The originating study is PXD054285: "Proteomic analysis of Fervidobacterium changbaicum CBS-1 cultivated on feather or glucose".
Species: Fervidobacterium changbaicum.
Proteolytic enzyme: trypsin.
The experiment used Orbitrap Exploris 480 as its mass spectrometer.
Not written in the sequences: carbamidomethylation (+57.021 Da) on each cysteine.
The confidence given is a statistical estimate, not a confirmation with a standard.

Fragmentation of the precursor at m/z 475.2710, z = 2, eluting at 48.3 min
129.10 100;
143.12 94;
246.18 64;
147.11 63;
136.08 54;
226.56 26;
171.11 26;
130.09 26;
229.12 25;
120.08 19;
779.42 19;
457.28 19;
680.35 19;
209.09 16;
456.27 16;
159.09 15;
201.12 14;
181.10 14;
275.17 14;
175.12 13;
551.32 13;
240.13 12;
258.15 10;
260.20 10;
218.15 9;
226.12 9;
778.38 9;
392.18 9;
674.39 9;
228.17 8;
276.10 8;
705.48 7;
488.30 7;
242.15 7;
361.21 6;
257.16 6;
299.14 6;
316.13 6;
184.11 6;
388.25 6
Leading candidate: GLVEYIQK
Confidence: firm, 99%
Modifications: none
Elemental formula: C44H72N10O13
Precursor error: -0.6 ppm
Bonds covered: 6 of 7
Residues whose order the peaks leave open: G1-L2
Annotation:
  129.10 y1-H2O
  143.12 a2
  147.11 y1
  136.08 Imm-Y
  171.11 b2
  130.09 y1-NH3
  229.12 internal-VE
  779.42 y6
  680.35 y5
  201.12 internal-VE-CO
  275.17 y2
  551.32 y4
  258.15 y2-NH3
  392.18 internal-VEY
  242.15 internal-IQ
  257.16 y2-H2O
  388.25 y3